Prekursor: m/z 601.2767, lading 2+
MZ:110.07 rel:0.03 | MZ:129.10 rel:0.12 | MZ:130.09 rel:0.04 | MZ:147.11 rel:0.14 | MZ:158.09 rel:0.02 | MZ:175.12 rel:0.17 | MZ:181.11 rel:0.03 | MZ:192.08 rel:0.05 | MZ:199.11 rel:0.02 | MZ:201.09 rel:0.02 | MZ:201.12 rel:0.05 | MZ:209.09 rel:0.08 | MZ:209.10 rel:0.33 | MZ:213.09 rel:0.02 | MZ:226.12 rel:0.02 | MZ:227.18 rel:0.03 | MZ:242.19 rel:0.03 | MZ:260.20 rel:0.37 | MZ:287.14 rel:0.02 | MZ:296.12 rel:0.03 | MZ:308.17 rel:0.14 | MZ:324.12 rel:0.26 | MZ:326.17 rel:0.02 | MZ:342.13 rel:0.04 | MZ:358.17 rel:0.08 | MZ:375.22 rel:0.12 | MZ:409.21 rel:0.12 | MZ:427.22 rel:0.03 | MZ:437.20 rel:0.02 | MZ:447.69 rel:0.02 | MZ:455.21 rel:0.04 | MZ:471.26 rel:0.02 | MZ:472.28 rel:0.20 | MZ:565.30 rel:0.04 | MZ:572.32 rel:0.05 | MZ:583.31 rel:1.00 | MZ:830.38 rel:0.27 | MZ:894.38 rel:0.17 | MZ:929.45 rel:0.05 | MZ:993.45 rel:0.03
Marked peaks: 110.07 imm H, 158.09 y1-NH3, 175.12 y1, 181.11 a2, 209.10 b2, 308.17 b3, 447.69 y7++, 830.38 y7-CH4SO, 894.38 y7, 929.45 y8-CH4SO, 993.45 y8
Call: AHVPQSEM[+15.9949]MR
Match probability: 0.50
Lower-ranked matches: AHVPQSEMM[+15.9949]R, probability 0.35
Positional isomers that this scan does not fully resolve.
Precursor neutral mass: 1200.539 Da

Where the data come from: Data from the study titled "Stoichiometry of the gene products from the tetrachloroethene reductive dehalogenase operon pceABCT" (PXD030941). Organism of origin: Dehalobacter restrictus. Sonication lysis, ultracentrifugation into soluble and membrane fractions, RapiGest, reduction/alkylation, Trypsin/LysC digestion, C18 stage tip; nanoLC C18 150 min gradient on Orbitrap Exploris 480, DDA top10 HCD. The proteins had been digested by trypsin. Acquisition: HCD on Orbitrap Exploris 480.